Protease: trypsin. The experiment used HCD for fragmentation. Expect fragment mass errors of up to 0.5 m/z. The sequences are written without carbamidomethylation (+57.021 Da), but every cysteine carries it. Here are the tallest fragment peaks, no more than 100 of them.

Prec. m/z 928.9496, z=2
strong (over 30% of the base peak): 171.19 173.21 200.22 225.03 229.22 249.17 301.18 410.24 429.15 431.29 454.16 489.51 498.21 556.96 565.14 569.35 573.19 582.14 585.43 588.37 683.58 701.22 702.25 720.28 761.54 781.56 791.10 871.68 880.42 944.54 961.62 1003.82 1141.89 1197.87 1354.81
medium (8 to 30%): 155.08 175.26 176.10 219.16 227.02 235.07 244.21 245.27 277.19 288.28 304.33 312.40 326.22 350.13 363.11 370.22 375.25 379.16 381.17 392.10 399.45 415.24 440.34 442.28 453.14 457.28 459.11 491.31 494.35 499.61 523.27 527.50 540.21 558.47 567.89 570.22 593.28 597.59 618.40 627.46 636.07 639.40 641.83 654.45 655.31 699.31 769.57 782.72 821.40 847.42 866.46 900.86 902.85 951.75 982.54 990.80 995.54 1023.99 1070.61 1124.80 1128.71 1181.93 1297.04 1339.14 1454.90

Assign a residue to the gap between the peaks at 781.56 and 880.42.
Peak-to-peak difference 98.86; matches valine (V), residue mass 99.07.

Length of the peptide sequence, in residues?
A total of 16 residues.

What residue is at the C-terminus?
R (arginine).

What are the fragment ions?
y1 at 175.26, y2 at 288.28, y5 at 569.35, y7 at 781.56, y8 at 880.42, y9 at 995.54, y9^2 at 498.21, y10 at 1124.80, y12 at 1354.81, y14^2 at 791.10, y15^2 at 847.42, b2 at 277.19, b5 at 618.40, a2 at 249.17, y7 iso1 at 782.72

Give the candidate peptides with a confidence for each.
YLPEDDEDVPDIAPIR (confidence 99%)

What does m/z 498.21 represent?
Peak m/z 498.21 -> y9^2: the last 9 residues (DVPDIAPIR), charge 2+.

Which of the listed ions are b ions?
b2 and b5.

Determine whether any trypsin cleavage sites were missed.
There are none.